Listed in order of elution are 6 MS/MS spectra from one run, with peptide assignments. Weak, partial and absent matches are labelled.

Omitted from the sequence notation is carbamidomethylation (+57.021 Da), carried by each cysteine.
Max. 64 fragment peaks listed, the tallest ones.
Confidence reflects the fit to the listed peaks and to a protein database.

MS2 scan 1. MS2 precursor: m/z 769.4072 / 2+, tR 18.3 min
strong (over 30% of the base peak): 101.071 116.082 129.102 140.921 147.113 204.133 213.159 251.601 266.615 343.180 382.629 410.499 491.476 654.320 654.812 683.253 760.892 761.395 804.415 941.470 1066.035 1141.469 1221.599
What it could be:
- LVQQQHSAQSNLGK (prob. 0.90)
Annotation:
147.113,y1
204.133,y2
804.415,y8
941.470,y9
213.159,b2
1221.599,b11
129.102,y1-H2O
654.320,y12-H2O++
654.812,y12-NH3++
760.892,p-NH3++
101.071,imm(Q)
761.395,p-NH3++ iso1

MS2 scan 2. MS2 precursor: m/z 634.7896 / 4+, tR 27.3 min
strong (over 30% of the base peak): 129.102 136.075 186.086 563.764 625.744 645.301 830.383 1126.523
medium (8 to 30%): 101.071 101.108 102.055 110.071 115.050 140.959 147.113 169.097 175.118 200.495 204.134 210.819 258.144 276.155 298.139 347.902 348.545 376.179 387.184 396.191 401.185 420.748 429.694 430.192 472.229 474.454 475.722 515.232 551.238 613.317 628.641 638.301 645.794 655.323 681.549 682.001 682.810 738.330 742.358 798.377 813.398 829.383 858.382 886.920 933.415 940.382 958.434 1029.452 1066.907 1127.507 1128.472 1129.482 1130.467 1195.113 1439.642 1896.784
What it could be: unidentified

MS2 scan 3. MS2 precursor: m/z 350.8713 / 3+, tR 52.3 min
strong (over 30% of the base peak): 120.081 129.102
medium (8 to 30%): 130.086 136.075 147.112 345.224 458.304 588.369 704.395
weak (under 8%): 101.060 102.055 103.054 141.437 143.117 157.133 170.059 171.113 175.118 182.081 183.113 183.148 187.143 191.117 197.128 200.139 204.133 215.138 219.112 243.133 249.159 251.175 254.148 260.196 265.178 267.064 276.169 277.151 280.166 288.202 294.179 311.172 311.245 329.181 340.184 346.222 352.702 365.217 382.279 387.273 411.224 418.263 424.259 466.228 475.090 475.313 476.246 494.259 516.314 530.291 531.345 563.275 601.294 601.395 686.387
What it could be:
- FAKPLEAFK (prob. 0.95)
Annotation:
147.112,y1
294.179,y2
365.217,y3
183.113,y3++
494.259,y4
704.395,y6
352.702,y6++
219.112,b2
686.387,b6
129.102,y1-H2O
130.086,y1-NH3
276.169,y2-H2O
277.151,y2-NH3
476.246,y4-H2O
191.117,a2
200.139,AK internal
215.138,LE-CO internal
243.133,LE internal
340.184,PLE internal
411.224,PLEA internal
102.055,imm(E)
120.081,imm(F)

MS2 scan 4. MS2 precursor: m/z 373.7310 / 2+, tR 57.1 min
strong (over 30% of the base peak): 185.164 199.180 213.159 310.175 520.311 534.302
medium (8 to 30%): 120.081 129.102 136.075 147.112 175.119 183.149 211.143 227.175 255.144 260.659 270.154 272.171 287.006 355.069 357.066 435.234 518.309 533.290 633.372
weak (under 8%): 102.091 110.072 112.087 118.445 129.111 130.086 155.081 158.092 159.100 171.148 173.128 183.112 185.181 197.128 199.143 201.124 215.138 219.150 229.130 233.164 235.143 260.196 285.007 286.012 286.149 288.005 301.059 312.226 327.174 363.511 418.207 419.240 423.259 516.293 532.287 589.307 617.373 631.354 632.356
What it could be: none found

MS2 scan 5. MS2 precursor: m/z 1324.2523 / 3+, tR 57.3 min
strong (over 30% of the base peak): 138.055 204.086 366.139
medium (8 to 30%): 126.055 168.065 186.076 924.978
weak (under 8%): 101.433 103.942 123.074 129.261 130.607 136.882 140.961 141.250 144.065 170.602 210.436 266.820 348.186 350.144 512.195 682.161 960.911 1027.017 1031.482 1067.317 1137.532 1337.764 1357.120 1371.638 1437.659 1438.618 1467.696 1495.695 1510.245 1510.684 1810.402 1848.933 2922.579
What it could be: no reliable match

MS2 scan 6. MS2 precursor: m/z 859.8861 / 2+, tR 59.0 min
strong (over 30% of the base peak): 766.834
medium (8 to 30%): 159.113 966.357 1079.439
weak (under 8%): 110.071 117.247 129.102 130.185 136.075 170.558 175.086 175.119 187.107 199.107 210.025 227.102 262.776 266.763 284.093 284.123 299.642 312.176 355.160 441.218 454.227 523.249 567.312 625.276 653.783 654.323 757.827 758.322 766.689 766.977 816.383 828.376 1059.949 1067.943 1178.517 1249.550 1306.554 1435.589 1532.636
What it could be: none found

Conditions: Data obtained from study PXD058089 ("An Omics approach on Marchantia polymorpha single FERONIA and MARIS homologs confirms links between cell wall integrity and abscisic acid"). Organism: Marchantia polymorpha. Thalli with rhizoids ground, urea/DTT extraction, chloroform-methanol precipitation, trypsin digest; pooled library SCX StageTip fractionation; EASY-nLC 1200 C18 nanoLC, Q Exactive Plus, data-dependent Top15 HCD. Sample details: run type: fraction series; material: thallus with rhizoids; pooled conditions: Tak-1, Tak-2, Mpfer-1, Mpmri-1; extract: strong cation exchange fractionation; fraction: SCX fraction 8. The sample was digested using trypsin. The peptide ions were fragmented by HCD; the mass spectrometer was Q Exactive Plus.